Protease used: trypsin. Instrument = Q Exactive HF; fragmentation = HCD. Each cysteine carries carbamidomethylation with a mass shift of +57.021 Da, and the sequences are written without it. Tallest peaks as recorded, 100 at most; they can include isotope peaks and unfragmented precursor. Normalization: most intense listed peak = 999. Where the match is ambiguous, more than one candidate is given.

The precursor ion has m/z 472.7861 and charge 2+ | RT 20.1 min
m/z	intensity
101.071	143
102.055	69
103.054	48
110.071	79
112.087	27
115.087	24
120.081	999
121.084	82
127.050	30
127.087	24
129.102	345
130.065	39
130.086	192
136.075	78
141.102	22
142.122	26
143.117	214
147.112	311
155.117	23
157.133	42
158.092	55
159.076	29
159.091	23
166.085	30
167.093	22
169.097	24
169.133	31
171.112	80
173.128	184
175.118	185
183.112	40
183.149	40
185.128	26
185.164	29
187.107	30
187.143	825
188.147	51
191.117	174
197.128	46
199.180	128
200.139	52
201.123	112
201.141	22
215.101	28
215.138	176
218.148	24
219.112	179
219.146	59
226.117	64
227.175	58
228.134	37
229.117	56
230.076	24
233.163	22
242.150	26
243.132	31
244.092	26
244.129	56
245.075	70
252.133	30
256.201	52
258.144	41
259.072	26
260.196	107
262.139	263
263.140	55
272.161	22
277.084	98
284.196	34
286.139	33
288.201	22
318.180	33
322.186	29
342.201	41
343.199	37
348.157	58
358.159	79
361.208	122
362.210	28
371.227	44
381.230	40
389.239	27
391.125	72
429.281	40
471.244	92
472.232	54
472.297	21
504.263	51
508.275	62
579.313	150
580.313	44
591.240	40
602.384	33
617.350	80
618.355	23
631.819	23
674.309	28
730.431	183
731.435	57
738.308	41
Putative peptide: TLLLDELK
Posterior probability: 0.99
PTMs: none; Calculated mass: 943.5590 Da; Explained intensity: 33%; Bonds covered: 6 of 7; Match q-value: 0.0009; Residues whose order the peaks leave open: T1-L2
Peak identities:
187.143	a2+
129.102	y1-H2O+
147.112	y1+
130.086	y1-NH3+
730.431	y6+
215.138	b2+
260.196	y2+
471.244	internal LLDE
617.350	y5+
358.159	internal LDE
102.055	E immonium
731.435	y6+ isotope
188.147	a2+ isotope
504.263	y4+
197.128	b2-H2O+
371.227	y3-H2O+
342.201	internal LLD
389.239	y3+
618.355	y5+ isotope